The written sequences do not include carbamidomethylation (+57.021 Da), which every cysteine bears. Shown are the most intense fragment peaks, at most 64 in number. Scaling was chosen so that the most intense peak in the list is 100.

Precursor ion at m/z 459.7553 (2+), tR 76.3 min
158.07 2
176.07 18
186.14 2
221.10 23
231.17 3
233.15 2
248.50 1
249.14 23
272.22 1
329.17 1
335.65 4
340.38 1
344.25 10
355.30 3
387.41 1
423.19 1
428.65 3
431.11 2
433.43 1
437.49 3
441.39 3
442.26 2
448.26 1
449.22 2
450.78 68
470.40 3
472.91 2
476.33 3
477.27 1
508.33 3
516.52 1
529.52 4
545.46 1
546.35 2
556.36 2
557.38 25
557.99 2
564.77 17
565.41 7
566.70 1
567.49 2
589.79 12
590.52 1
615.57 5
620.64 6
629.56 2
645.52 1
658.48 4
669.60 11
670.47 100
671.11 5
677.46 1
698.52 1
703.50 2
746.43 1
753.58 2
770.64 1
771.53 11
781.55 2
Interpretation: FTISDISK[Label:13C(6)15N(2)] 0.99
Modified residues: a heavy SILAC label on K8
Calculated mass: 917.4949 Da
Mass error: +1.2 ppm
Share of listed intensity explained: 63%
Bond coverage: 5 of 7
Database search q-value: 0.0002
Protein: HesA/MoeB(Molybdopterin biosynthesis)/ThiF family protein (NWMN_1530, A0A0H3K8V9)
Measured neutral mass: 917.496 Da
Labelled peaks:
355.30 y3
470.40 y4
557.38 y5
670.47 y6
771.53 y7
249.14 b2
231.17 b2-H2O
344.25 b3-H2O
221.10 a2
450.78 parent-H2O^2

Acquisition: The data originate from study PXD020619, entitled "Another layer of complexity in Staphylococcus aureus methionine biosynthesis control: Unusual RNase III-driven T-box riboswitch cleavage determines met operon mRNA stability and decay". The sample analysed here came from Staphylococcus aureus subsp. aureus str. Newman. The peptides come from proteins digested with trypsin. MS2 fragmentation method: CID. Fragment tolerance: 0.5 m/z.